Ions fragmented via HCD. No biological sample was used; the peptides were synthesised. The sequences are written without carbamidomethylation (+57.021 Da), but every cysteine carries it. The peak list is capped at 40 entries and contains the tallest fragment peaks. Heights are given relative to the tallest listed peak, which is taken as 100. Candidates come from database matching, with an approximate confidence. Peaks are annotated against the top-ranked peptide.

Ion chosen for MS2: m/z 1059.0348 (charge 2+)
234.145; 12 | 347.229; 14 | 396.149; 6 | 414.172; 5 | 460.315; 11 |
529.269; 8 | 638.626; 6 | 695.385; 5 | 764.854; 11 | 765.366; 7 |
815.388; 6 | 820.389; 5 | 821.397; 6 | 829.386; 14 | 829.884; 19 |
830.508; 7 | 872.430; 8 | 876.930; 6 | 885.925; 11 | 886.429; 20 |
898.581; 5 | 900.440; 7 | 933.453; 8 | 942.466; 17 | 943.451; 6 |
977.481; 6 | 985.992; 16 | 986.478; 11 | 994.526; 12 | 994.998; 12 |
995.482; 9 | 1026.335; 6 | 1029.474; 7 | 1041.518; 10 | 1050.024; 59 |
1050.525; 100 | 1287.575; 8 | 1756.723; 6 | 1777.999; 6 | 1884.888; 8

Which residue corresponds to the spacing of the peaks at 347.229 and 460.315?
A difference of 113.086 is observed; it matches leucine or isoleucine (L/I), residue mass 113.084.

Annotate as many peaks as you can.
precursor-NH3++	1050.525
precursor-H2O++	1050.024
b14++ iso1	886.429
b13++ iso1	829.884
b15++	942.466
b16++	985.992
b13++	829.386
y3+	347.229
y2+	234.145
y16++	994.526
b12++	764.854
b14++	885.925
y4+	460.315
b10+	1287.575
b15-H2O++	933.453
b4+	529.269
b8+	1029.474
y7+	830.508
b7+	900.440
b14-H2O++	876.930
b16-NH3++	977.481
b13-H2O++	820.389

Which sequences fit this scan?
{"ERKDELEEEELQELLSK": "high, 99%"}

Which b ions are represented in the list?
b4, b7, b8, b10, b12, b13, b14, b15 and b16.